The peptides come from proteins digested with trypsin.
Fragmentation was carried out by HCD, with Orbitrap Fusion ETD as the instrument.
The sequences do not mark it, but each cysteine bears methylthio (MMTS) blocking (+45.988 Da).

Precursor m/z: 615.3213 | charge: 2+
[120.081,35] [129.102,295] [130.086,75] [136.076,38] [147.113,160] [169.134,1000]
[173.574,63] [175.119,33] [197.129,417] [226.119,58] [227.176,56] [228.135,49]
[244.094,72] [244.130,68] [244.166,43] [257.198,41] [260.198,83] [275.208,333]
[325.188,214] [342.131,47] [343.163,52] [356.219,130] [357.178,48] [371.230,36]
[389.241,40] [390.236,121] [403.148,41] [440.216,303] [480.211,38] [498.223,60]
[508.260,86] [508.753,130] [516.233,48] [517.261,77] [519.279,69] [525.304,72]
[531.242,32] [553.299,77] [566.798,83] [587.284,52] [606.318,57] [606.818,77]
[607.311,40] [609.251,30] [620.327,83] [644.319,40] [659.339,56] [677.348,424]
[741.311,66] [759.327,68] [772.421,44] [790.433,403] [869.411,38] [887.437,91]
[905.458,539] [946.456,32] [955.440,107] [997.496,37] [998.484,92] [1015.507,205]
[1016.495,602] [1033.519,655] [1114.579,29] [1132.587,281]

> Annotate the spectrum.
129.102 -> y1-H2O | 130.086 -> y1-NH3 | 147.113 -> y1 | 169.134 -> a2 | 197.129 -> b2 | 228.135 -> int(VQ) | 244.094 -> int(QD) | 244.130 -> int(DK) | 257.198 -> y2-H2O | 275.208 -> y2 | 325.188 -> b3 | 343.163 -> int(VQD) | 357.178 -> int(QDL) | 390.236 -> y3 | 403.148 -> int(GTED) | 440.216 -> b4 | 508.260 -> y9-H2O^2 | 508.753 -> y9-NH3^2 | 517.261 -> y9^2 | 519.279 -> y4 | 525.304 -> a5 | 553.299 -> b5 | 566.798 -> y10^2 | 606.318 -> precursor-H2O^2 | 606.818 -> precursor-H2O^2 13C | 620.327 -> y5 | 659.339 -> y6-H2O | 677.348 -> y6 | 772.421 -> y7-H2O | 790.433 -> y7 | 905.458 -> y8 | 955.440 -> b9 | 1015.507 -> y9-H2O | 1016.495 -> y9-NH3 | 1033.519 -> y9 | 1114.579 -> y10-H2O | 1132.587 -> y10

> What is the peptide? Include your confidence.
PVQDLGTEDKK
Chance of being right: 0.99

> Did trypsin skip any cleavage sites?
Yes: after K10 (1 in all).

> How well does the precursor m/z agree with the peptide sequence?
A theoretical m/z of 615.3222 puts the error at -1.5 ppm.

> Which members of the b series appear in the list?
b2, b3, b4, b5 and b9.